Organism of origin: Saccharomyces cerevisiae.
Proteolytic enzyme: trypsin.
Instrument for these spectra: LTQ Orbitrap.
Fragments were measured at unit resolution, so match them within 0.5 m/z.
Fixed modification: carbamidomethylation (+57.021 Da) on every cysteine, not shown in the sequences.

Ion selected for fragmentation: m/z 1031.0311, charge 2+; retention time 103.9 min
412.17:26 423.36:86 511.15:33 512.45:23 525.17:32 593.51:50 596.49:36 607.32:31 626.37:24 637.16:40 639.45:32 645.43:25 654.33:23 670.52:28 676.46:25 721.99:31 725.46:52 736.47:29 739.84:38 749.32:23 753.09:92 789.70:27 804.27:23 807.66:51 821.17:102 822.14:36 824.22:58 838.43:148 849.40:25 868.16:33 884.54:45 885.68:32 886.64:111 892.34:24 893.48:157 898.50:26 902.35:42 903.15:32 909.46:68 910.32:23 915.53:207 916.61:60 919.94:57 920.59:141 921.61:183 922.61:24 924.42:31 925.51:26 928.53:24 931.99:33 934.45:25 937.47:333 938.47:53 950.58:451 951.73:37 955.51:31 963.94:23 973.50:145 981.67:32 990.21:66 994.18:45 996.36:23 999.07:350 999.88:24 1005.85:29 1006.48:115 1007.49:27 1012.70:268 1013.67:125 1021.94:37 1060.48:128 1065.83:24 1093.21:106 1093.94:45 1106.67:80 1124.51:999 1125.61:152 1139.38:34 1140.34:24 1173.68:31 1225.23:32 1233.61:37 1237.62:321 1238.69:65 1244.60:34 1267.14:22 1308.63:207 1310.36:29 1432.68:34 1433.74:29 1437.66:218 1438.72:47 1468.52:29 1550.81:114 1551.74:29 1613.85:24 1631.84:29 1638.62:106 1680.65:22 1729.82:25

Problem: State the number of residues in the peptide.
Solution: 19 residues in total.

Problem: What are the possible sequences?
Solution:
  VPANEIEAISSPLM[+15.9949]GIFEK (confidence 0.98)

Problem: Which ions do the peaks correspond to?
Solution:
| m/z | ion |
|---|---|
| 423.36 | y3 +FEK |
| 950.58 | y8 |
| 1124.51 | y10 +SS |
| 1237.62 | y11 +I |
| 1308.63 | y12 +A |
| 1437.66 | y13 +E |
| 1550.81 | y14 +I |
| 511.15 | b5 |
| 937.47 | b9 |
| 607.32 | b6-17 |
| 1006.48 | b10-18 |
| 909.46 | a9 |
| 938.47 | b9 M+1 |
| 951.73 | y8 M+1 |
| 1125.61 | y10 M+1 |
| 1238.69 | y11 M+1 |
| 1438.72 | y13 M+1 |
| 1551.74 | y14 M+1 |

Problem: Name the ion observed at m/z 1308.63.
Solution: The m/z 1308.63 peak is y12, meaning the last 12 residues (AISSPLMGIFEK), charge 1+.